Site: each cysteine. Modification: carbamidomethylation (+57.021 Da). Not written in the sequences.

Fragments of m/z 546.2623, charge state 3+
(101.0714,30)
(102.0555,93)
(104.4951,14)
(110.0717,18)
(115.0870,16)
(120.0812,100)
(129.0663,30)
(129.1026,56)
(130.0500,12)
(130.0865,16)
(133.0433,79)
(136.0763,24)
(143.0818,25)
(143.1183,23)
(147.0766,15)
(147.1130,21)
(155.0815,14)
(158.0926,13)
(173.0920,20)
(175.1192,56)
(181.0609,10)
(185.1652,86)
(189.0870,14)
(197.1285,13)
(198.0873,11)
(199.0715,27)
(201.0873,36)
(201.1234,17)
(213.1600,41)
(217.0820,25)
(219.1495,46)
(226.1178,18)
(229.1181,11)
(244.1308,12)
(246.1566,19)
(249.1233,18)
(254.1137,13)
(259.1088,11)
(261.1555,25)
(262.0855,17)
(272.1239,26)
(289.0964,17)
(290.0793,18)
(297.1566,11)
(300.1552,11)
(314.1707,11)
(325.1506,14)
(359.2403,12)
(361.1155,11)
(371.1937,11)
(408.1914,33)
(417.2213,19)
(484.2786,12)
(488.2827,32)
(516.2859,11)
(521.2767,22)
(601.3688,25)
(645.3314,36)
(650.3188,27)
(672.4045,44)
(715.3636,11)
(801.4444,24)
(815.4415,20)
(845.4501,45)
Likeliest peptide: LVEAAAESSEELM(ox)NK (99%)
Modified residues: oxidation on M13; Elemental formula: C67H113N17O28S; Theoretical neutral mass: 1635.7662 Da; Precursor neutral mass: 1635.765 Da; Residues the ladder does not order: L1-V2, E3-A5, A6-E10
Ion assignments: 102.06 -> imm(E); 129.10 -> y1-H2O; 130.09 -> y1-NH3; 147.11 -> y1; 185.17 -> a2; 213.16 -> b2; 244.13 -> y2-NH3; 261.16 -> y2; 408.19 -> y3; 484.28 -> b5; 521.28 -> y4; 650.32 -> y5; 715.36 -> y6-CH4SO

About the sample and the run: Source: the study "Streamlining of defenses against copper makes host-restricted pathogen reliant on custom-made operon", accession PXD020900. The sample derives from Bordetella bronchiseptica. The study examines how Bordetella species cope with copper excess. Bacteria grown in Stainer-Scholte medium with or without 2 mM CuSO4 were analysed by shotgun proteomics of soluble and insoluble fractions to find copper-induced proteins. Experimental condition: material: cells; medium: Stainer-Scholte medium. Digestion of the proteins employed trypsin. Instrument: Q Exactive.